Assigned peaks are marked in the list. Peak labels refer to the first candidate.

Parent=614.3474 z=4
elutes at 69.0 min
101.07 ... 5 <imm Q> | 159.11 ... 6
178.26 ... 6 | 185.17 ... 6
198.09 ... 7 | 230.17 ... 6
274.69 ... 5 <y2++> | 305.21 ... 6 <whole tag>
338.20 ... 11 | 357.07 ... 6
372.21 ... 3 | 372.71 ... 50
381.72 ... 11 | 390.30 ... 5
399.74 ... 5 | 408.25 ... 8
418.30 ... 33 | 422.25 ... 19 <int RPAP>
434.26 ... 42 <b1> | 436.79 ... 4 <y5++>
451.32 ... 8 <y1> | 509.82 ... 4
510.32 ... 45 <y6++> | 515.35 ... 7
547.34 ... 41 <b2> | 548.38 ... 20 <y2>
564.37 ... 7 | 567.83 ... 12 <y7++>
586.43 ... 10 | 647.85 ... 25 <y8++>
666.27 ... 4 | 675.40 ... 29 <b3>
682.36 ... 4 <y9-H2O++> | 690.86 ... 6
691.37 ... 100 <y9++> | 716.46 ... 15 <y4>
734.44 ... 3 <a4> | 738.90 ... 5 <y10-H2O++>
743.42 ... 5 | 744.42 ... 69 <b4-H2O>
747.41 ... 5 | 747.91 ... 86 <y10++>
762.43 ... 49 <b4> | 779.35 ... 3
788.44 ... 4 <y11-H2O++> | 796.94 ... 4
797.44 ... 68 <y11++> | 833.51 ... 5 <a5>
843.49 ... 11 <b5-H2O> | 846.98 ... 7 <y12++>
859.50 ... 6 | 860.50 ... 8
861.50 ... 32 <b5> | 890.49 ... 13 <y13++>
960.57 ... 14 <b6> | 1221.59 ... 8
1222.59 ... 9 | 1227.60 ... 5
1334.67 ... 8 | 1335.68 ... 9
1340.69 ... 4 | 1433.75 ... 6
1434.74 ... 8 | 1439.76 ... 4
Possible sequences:
- (+304.21)-ELQSVVLSC(+57.02)DFRPAPK(+304.21)	confident
Mods: a TMTpro tag on the N-terminus, carbamidomethylation on C9 and a TMTpro tag on K16
Chemical formula: C97[13C]14H182N24[15N]4O31S
Precursor error: +0.3 ppm
Matched intensity: 72%
Cleavages seen: 14 of 15
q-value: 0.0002
Neutral mass: 2453.360 Da

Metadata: Biological source: Mus musculus. Digested with trypsin. Precursors were fragmented using HCD; instrument: Orbitrap Fusion Lumos.